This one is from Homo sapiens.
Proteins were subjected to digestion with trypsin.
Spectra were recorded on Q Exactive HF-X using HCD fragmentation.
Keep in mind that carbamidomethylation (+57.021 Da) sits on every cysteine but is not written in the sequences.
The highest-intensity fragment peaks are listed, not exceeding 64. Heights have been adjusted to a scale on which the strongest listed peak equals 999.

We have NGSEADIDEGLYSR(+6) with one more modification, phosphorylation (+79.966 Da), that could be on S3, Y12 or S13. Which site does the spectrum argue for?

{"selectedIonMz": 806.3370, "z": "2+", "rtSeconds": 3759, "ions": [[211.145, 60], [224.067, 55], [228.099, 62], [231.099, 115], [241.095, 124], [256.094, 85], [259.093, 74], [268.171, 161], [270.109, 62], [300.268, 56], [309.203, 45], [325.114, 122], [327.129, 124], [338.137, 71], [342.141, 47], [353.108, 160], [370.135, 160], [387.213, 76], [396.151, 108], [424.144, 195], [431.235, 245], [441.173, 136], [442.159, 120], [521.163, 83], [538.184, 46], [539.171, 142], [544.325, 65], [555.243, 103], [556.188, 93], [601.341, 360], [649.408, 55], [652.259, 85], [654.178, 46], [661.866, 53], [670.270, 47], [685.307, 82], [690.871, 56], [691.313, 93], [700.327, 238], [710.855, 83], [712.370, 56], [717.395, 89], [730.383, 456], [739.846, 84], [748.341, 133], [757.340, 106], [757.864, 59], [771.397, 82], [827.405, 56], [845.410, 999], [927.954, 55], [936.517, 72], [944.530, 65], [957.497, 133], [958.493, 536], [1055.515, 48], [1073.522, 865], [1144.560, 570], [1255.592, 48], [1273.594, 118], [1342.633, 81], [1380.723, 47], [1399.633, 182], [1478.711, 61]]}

The modification is on S3: NGS(ph)EADIDEGLYSR(+6). Ion(s) y7 at 845.410, y9 at 1073.522 and y10 at 1144.560: match for S3, no match for Y12. For y7 at 845.410, y9 at 1073.522 and y10 at 1144.560, S3 gives a match and placement on S13 gives none.

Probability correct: 99%
Interpreted peaks: 241.095 is b3-H3PO4, 268.171 is y2, 370.135 is b4-H3PO4, 431.235 is y3, 441.173 is b5-H3PO4, 544.325 is y4, 601.341 is y5, 654.178 is b6, 700.327 is y13-H3PO4++, 712.370 is y6-H2O, 730.383 is y6, 827.405 is y7-H2O, 845.410 is y7, 958.493 is y8, 1055.515 is y9-H2O, 1073.522 is y9, 1144.560 is y10, 1255.592 is y11-H2O, 1273.594 is y11, 1342.633 is y12-H3PO4, 1399.633 is y13-H3PO4